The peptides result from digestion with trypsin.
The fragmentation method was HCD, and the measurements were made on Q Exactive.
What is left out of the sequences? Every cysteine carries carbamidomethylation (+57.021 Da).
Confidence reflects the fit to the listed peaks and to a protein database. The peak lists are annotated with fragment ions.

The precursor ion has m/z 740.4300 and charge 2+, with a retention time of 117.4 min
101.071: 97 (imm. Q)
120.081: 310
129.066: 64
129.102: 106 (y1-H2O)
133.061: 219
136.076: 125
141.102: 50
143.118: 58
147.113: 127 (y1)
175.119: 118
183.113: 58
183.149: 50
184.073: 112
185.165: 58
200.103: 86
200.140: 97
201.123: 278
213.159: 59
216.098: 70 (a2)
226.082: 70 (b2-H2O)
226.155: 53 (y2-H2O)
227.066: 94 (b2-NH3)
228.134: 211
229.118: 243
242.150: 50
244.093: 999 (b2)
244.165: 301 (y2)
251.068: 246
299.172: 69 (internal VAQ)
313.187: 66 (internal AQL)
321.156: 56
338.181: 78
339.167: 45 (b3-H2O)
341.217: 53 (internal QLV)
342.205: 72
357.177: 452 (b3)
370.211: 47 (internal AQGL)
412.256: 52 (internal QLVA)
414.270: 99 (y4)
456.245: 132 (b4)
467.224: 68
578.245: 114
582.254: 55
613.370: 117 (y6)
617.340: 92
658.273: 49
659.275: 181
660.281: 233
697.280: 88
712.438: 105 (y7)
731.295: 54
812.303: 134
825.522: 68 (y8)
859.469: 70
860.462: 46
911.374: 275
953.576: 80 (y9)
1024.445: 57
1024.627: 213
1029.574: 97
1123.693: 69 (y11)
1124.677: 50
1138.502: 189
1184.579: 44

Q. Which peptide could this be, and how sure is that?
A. DQLVAQLVAQGLPK, 99%
Probable co-eluting peptide: DLINIVDDDEYR, 2+, precursor 740.35. Ions: y1 175.119, b2 229.118, y2 338.181, b3 342.205, y3 467.224, y4 582.254, y5 697.280, y6 812.303, y7 911.374, y9 1138.502